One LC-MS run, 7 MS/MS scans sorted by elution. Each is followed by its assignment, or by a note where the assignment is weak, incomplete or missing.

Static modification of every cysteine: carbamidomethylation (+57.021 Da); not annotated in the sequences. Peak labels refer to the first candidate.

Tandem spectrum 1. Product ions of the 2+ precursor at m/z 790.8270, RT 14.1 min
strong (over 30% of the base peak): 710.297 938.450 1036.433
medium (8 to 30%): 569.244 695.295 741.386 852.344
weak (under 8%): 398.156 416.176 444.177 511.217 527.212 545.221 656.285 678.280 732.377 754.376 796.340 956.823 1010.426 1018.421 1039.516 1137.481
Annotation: 852.344: y7+, 1036.433: y9+ +PS, 1137.481: y10+ +T, 569.244: y10++, 444.177: b5+, 545.221: b6+ +T, 754.376: y7-H3PO4+, 938.450: y9-H3PO4+, 1018.421: y9-H2O+, 527.212: b6-H2O+, 416.176: a5+
Peptide: AEDGATPSPSNET[Phospho]PK
How sure: 45%
Other possibilities: AEDGATPSPS[Phospho]NETPK (prob. 10%)

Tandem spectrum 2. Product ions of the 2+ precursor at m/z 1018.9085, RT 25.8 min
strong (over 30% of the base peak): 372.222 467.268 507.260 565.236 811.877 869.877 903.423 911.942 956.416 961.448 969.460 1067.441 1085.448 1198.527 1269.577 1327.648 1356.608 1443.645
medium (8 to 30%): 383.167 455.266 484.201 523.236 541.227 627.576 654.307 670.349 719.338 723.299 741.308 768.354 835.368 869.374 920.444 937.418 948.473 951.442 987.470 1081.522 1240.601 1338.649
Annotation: 372.222: y3+ +PQK, 869.374: y7+, 956.416: y8+ +S, 1085.448: y9+ +E, 1198.527: y10+ +I, 1269.577: y11+ +A, 1356.608: y12+ +S, 1443.645: y13+ +S, 835.368: y15++ +PE, 455.266: y4-H3PO4+, 670.349: y6-H3PO4+, 987.470: y9-H3PO4+, 1067.441: y9-H2O+, 869.877: y16-H3PO4++, 741.308: b8-H3PO4+
Peptide: AES[Phospho]PESSAIESTQST[Phospho]PQK
How sure: 70%
Other possibilities: AES[Phospho]PESSAIESTQS[Phospho]TPQK (prob. 25%); AES[Phospho]PESSAIEST[Phospho]QSTPQK (prob. 5%)
Source protein: Sister chromatid cohesion protein PDS5 homolog B (PDS5B, Q9NTI5)

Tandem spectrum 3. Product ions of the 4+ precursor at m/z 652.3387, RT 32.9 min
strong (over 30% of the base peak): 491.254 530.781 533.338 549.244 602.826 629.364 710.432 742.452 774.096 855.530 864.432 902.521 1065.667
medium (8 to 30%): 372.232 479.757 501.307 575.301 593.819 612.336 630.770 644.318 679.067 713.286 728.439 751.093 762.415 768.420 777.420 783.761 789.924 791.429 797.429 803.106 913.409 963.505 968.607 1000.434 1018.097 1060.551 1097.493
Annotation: 501.307: y5+, 629.364: y6+ +Q, 742.452: y7+ +L, 855.530: y8+ +I, 968.607: y9+ +L, 1065.667: y10+ +P, 533.338: y10++, 710.432: y13++ +PEK, 1018.097: y18++, 679.067: y18+++, 751.093: y20+++ +SE, 612.336: y6-NH3+
Peptide: TS[Phospho]SSETEEKKPEKPLILQSLGPK
How sure: 30%
Other possibilities: T[Phospho]SSSETEEKKPEKPLILQSLGPK (prob. 20%); TSS[Phospho]SETEEKKPEKPLILQSLGPK (prob. 20%); TSSS[Phospho]ETEEKKPEKPLILQSLGPK (prob. 15%)
Source protein: CD2-associated protein (CD2AP, Q9Y5K6)

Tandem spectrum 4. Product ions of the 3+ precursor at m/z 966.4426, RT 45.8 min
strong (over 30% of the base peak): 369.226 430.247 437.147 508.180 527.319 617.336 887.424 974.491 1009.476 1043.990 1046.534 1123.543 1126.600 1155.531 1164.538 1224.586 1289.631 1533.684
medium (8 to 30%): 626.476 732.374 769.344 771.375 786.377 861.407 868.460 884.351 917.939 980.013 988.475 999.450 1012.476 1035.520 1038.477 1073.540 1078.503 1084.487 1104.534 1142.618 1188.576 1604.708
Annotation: 617.336: y5+, 732.374: y6+ +D, 861.407: y7+ +E, 974.491: y8+ +L, 1188.576: y10+ +DV, 1289.631: y11+ +T, 1009.476: y18++, 1043.990: y19-H3PO4++, 1164.538: y22-H3PO4++
Peptide: MVIQGPSS[Phospho]PQGEAM[Oxidation]VTDVLEDQKEGR
How sure: 90%
Error: +2.6 ppm | Source protein: TP53-binding protein 1 (TP53BP1, Q12888)

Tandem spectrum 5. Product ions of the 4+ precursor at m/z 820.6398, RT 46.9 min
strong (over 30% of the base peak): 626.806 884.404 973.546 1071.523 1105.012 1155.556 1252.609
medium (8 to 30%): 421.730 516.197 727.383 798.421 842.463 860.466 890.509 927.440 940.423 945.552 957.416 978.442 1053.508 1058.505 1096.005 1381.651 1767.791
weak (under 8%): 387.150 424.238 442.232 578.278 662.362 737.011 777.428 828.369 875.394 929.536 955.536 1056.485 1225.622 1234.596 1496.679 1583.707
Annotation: 727.383: y6+, 798.421: y7+ +A, 1058.505: y9+ +ME, 1155.556: y10+ +P, 578.278: y10++, 1252.609: y11+ +P, 626.806: y11++, 1381.651: y12+ +E, 1496.679: y13+ +D, 1583.707: y14+ +S, 1767.791: y16+ +PS, 884.404: y16++, 978.442: y18++ +TS, 1056.485: y20++ +GV, 1105.012: y21++ +P, 737.011: y21+++, 1071.523: b9+, 1234.596: y11-H2O+, 875.394: y16-H2O++, 1096.005: y21-H2O++, 662.362: b6-H3PO4+, 860.466: b8-H3PO4+, 940.423: b8-H2O+, 973.546: b9-H3PO4+, 1053.508: b9-H2O+, 387.150: PSSD internal, 442.232: PGVTS internal
Peptide: T[Phospho]PPRDLPTIPGVTSPSSDEPPMEASQSHLR
How sure: 90%
Error: +0.7 ppm | Source protein: Eukaryotic translation initiation factor 4E-binding protein 1 (EIF4EBP1, Q13541)

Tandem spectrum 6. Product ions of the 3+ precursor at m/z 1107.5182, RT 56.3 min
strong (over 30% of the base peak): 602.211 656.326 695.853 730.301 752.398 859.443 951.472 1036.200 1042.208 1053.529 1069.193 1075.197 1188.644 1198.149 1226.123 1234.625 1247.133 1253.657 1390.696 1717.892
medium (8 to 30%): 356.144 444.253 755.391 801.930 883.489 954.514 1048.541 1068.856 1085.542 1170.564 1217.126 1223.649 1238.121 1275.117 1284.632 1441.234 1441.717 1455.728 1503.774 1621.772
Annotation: 444.253: y4+, 656.326: y6+ +PD, 755.391: y7+ +V, 883.489: y8+ +K, 954.514: y9+ +A, 1234.625: y11+ +S[Phospho]L, 356.144: b3+ +PEE, 602.211: b5+ +MD, 730.301: b6+ +K, 1053.529: b9+ +PLI, 1253.657: b11+ +SL, 1390.696: b12+ +H, 695.853: b12++, 1503.774: b13+ +L, 752.398: b13++, 801.930: b14++ +V, 1717.892: b15+ +D, 859.443: b15++, 1223.649: y12-H3PO4+, 1085.542: y20-H3PO4++, 1247.133: y23-H3PO4++, 951.472: b17-H3PO4++, 1170.564: b21-H3PO4++
Peptide: PEEMDKPLISLHLVDS[Phospho]DSS[Phospho]LAKVPDEAPK
How sure: 55%
Other possibilities: PEEMDKPLISLHLVDS[Phospho]DS[Phospho]SLAKVPDEAPK (prob. 40%)
Source protein: Metalloreductase STEAP3 (STEAP3, Q658P3)

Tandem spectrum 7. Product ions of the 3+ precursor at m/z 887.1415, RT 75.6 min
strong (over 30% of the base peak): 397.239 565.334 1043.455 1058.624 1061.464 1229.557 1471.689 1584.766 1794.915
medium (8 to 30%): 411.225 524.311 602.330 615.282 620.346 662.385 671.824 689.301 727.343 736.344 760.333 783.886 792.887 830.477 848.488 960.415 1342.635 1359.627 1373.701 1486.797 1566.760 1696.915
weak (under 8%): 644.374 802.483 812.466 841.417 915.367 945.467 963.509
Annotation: 1471.689: b12+, 736.344: b12++, 1584.766: b13+ +L, 792.887: b13++, 1058.624: y10-NH3+, 727.343: b12-H2O++, 1566.760: b13-H2O+, 783.886: b13-H2O++
Peptide: VLIHLTMHDY[Phospho]APLVSGALQLLFK
How sure: 20%
Other possibilities: VT[Phospho]WKPAPGKVVNYRVVYRPHGR (prob. 10%)

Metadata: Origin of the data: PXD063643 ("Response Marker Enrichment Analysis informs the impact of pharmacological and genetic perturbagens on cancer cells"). Source organism: Homo sapiens. The sample: strain: P31/FUJ; material: acute myeloid leukaemia cell line cells; health: acute myeloid leukaemia; extract: phosphopeptide enrichment (TiO2). Proteolysis was carried out with trypsin. Recorded on Q Exactive.